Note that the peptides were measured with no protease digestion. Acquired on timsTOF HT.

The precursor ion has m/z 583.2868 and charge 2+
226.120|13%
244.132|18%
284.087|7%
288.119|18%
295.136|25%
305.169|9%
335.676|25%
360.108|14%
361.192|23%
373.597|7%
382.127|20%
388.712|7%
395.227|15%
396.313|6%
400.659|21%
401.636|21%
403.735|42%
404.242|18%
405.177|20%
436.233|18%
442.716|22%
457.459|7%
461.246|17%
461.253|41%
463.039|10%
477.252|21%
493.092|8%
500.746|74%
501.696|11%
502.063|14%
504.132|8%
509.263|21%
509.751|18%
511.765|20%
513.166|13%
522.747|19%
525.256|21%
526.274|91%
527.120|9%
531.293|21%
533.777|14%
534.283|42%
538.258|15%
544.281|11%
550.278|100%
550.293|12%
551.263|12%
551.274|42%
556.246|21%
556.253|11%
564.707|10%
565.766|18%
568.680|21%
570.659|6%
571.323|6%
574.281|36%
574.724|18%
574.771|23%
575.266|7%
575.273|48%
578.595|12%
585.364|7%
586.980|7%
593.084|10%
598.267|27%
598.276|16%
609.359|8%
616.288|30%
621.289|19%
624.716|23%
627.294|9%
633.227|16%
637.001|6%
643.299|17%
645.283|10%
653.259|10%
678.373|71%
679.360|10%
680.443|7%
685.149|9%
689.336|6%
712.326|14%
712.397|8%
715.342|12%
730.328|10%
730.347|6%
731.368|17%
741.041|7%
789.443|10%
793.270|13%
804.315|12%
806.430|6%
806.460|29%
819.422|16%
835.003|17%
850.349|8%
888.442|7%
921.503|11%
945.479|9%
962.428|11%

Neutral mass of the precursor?
With 1.00728 as the proton mass, (m/z − 1.00728) × 2 = 1164.559 Da.

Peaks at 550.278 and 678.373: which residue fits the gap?
gap=128.095; residue=lysine (K); residue mass=128.095

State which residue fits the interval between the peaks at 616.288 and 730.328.
The step is 114.040; asparagine (N) has residue mass 114.043 and matches it.

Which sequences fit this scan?
DEDKKNNRF - 99%

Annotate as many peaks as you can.
  360.108 b3
  395.227 y6-NH3^2
  403.735 y6^2
  436.233 y3
  461.246 y7^2
  500.746 b8^2
  550.278 y4
  574.281 parent-H2O^2
  574.771 parent-NH3^2
  598.276 b5-H2O
  616.288 b5
  678.373 y5
  712.326 b6-H2O
  730.328 b6
  789.443 y6-NH3
  806.460 y6
  921.503 y7

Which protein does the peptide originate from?
Regucalcin (Rgn, Q64374), residues 94 to 102.